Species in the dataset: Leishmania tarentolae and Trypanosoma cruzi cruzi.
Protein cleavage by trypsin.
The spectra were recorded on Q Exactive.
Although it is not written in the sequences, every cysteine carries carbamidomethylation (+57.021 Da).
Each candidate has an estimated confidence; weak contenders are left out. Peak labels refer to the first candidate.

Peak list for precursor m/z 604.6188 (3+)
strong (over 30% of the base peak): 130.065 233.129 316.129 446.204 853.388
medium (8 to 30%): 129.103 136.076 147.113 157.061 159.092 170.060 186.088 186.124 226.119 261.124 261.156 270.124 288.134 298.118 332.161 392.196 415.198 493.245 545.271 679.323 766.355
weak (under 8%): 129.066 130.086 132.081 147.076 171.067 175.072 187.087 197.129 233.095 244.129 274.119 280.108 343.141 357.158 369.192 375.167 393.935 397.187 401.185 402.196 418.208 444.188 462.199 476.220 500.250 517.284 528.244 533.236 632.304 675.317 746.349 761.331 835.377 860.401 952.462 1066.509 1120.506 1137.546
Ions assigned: y1 +K = 147.113 | y2 +N = 261.156 | y3 +M = 392.196 | y4 +T = 493.245 | y5 +W = 679.323 | y6 +S = 766.355 | y7 +S = 853.388 | y8 +V = 952.462 | y9 +N = 1066.509 | y10 +A = 1137.546 | b2 +EW = 316.129 | b3 +V = 415.198 | b5 +PY = 675.317 | b6 +A = 746.349 | b7 +N = 860.401 | y1-H2O = 129.103 | y1-NH3 = 130.086 | y2-NH3 = 244.129 | y3-NH3 = 375.167 | y4-NH3 = 476.220 | y7-H2O = 835.377 | y10-NH3 = 1120.506 | b2-H2O = 298.118 | b3-H2O = 397.187 | a2 = 288.134 | SS-CO internal = 147.076 | SS-H2O internal = 157.061 | SS internal = 175.072 | AN internal = 186.088 | VP internal = 197.129 | TM internal = 233.095 | PY-CO internal = 233.129 | PY internal = 261.124 | SW internal = 274.119 | PYA internal = 332.161 | PYAN internal = 446.204 | SSWT internal = 462.199 | PYANV internal = 545.271 | PYANVS internal = 632.304 | imm(Y) = 136.076 | imm(W) = 159.092
Top candidate: EWVPYANVSSWTMNK (firm, 99%)
Modifications: none | Bonds covered: 12 of 14 | From protein: Uncharacterized protein (LtaPh_0704600, A0A640K9I7) | Protein positions: 106-120 | Protein's organism: Leishmania tarentolae | Neutral mass: 1810.835 Da | Order not shown by the fragments: E1-W2, P4-Y5